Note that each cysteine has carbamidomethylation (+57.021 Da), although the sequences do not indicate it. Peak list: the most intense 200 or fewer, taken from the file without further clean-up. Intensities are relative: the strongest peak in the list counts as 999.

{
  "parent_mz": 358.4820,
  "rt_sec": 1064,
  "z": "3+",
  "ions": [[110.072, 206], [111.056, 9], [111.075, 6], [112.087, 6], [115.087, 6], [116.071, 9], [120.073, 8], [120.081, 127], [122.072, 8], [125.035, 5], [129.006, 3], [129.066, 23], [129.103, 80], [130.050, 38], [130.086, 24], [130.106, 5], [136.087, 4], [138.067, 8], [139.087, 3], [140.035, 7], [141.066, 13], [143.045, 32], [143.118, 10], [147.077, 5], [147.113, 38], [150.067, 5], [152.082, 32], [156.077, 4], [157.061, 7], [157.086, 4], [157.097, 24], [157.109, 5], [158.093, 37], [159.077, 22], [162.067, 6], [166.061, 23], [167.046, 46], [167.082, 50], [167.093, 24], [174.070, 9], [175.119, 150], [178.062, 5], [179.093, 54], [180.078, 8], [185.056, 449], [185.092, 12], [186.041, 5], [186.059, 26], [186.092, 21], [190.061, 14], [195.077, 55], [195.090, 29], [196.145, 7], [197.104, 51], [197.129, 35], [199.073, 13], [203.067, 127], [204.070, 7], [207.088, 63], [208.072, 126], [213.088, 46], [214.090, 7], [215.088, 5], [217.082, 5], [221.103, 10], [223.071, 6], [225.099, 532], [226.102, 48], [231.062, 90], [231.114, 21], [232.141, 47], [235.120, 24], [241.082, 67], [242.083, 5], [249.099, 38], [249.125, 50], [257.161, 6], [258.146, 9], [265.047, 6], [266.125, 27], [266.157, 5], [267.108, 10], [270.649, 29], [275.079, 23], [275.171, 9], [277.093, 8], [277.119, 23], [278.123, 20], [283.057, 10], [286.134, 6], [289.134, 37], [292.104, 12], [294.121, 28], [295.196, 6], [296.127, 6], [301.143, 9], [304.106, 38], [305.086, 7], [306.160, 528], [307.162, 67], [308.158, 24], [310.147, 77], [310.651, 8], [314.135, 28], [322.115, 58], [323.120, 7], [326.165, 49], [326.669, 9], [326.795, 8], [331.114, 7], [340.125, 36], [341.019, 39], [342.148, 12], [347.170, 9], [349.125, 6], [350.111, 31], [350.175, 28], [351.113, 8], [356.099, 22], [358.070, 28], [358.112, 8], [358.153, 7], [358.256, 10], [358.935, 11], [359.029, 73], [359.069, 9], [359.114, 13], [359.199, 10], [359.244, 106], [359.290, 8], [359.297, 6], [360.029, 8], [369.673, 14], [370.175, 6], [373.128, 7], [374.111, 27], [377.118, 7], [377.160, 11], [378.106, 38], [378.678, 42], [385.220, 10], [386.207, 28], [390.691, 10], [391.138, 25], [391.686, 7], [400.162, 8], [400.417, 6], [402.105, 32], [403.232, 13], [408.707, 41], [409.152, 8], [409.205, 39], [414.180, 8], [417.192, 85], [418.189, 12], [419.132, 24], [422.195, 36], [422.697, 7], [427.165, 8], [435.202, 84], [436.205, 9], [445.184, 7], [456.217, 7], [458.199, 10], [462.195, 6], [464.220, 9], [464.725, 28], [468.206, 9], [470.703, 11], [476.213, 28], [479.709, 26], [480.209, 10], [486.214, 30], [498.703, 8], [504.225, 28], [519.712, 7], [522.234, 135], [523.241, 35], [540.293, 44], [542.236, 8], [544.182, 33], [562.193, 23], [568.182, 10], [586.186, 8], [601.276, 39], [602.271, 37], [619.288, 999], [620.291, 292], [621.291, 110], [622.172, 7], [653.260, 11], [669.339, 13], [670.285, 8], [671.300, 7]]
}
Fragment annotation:
619.288 y5
225.099 SH internal
306.160 y2
620.291 y5 13C
110.072 imm. H
175.119 y1
522.234 y4
203.067 a2
621.291 y5 13C2
231.062 b2
417.192 y3-H2O
435.202 y3
310.147 y5++
307.162 y2 13C
207.088 SH-H2O internal
322.115 DSH-H2O internal
197.104 SH-CO internal
167.082 PS-H2O internal
226.102 SH internal 13C
378.678 y6++
601.276 y5-H2O
289.134 y2-NH3
158.093 y1-NH3
340.125 DSH internal
422.195 y7++
523.241 y4 13C
314.135 PSE internal
504.225 y4-H2O
479.709 y8++
235.120 HP internal
157.097 PS-CO internal
369.673 y6-H2O++
199.073 SE-H2O internal
185.092 PS internal
470.703 y8-H2O++
480.209 y8++ 13C
301.143 y5-H2O++
436.205 y3 13C
310.651 y5++ 13C
323.120 DSH-H2O internal 13C
422.697 y7++ 13C
204.070 a2 13C
111.075 imm. H 13C
370.175 y6-H2O++ 13C
296.127 PSE-H2O internal
112.087 imm. R-NH3
217.082 SE internal
157.109 y1-H2O
Assignment: DDSHPSEMR
Match probability: 99%
PTMs: none | Molecular formula: C41H64N14O18S | Precursor mass error: -0.2 ppm | Source protein: PITH domain-containing protein 1 (PITHD1, Q9GZP4) | Organism: Homo sapiens | Order not fixed by the main ion series: none

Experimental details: Sampled organism(s): Homo sapiens. Fragmentation used: HCD.